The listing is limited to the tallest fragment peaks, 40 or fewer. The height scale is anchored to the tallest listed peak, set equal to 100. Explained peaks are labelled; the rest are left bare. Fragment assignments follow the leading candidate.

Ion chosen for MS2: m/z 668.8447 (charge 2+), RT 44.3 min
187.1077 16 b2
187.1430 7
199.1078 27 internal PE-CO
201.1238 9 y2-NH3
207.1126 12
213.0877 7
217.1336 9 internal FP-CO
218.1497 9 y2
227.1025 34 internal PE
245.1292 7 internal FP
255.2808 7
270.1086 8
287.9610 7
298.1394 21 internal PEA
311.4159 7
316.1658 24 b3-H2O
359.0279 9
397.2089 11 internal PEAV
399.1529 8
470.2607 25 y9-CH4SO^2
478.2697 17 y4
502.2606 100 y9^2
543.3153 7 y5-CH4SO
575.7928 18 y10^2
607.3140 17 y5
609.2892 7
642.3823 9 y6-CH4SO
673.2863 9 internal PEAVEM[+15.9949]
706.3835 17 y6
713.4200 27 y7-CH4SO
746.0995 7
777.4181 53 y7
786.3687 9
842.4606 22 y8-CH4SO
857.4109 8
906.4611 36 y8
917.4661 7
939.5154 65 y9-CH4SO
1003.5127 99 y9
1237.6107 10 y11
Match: VSFPEAVEM[+15.9949]LAK (confidence 99%)
Modified residues: oxidation on M9; Molecular formula: C60H97N13O19S; Monoisotopic mass: 1335.6744 Da; Error: +0.3 ppm; Share of listed intensity explained: 87%; Backbone bonds with an ion: 9 of 11; Taxon: Chlorobaculum tepidum; Observed mass: 1335.675 Da

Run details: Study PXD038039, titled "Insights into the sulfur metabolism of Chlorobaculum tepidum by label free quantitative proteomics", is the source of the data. Sample from Chlorobaculum tepidum TLS. Proteins were cut into peptides with trypsin. The peptide ions were fragmented by HCD.